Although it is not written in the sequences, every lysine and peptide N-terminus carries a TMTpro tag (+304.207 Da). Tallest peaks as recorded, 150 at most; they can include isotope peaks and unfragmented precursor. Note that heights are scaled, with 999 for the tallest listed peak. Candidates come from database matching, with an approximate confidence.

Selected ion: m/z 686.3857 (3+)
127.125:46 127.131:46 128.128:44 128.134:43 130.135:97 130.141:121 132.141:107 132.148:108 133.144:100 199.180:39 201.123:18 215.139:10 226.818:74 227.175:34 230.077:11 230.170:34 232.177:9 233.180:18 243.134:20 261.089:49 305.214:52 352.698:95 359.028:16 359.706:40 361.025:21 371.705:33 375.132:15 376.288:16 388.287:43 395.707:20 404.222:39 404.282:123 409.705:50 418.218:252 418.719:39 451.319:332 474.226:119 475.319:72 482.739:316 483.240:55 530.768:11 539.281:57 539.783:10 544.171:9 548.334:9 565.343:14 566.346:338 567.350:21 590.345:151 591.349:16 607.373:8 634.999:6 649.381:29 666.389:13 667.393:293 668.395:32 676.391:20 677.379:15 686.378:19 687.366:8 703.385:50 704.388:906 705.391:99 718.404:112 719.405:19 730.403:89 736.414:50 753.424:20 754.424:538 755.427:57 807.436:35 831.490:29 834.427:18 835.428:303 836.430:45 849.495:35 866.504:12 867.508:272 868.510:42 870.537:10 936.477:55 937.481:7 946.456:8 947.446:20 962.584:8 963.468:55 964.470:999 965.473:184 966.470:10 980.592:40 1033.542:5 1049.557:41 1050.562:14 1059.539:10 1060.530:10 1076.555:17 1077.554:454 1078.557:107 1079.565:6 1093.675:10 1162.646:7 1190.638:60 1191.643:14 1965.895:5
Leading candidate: VADNMELILSTDK
ID confidence: confident, 99%
Modifications: only the fixed ones
Elemental formula: C77[13C]14H155N17[15N]4O29S
Precursor error: -0.9 ppm
Backbone bonds with an ion: 12 of 12
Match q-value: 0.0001
Protein's organism: Bdellovibrio bacteriovorus
Stretches of unproven order: none
Marked peaks: 127.125: reporter ion, 127.131: reporter ion, 128.128: reporter ion, 128.134: reporter ion, 130.135: reporter ion, 130.141: reporter ion, 132.141: reporter ion, 132.148: reporter ion, 133.144: reporter ion, 199.180: LI-CO internal, 201.123: LS internal, 215.139: EL-CO internal, 227.175: LI internal, 230.077: DN internal, 243.134: EL internal, 261.089: ME internal, 305.214: intact tag, 375.132: NME internal, 376.288: a1, 404.282: b1, 451.319: y1, 475.319: b2, 548.334: y2-H2O, 566.346: y2, 567.350: y2 13C, 590.345: b3, 591.349: b3 13C, 649.381: y3-H2O, 667.393: y3, 668.395: y3 13C, 676.391: a4, 677.379: y9²⁺, 704.388: b4, 705.391: b4 13C, 736.414: y4-H2O, 754.424: y4, 755.427: y4 13C, 807.436: a5, 835.428: b5, 836.430: b5 13C, 849.495: y5-H2O, 867.508: y5, 868.510: y5 13C, 936.477: a6, 937.481: a6 13C, 946.456: b6-H2O, 947.446: b6-NH3, 962.584: y6-H2O, 964.470: b6, 965.473: b6 13C, 966.470: b6 13C2, 980.592: y6, 1049.557: a7, 1050.562: a7 13C, 1059.539: b7-H2O, 1060.530: b7-NH3, 1077.554: b7, 1078.557: b7 13C, 1079.565: b7 13C2, 1093.675: y7, 1162.646: a8, 1190.638: b8, 1191.643: b8 13C

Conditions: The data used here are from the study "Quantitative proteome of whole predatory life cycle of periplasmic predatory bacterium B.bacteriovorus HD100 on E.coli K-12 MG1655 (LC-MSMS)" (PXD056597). Sample from Bdellovibrio bacteriovorus HD100. Recorded for this sample: strain: HD100 and K-12 MG1655; material: cell pellet; genotype: wild type; medium: Ca/HEPES buffer. Cleavage enzyme: trypsin. Run on Orbitrap Fusion Lumos.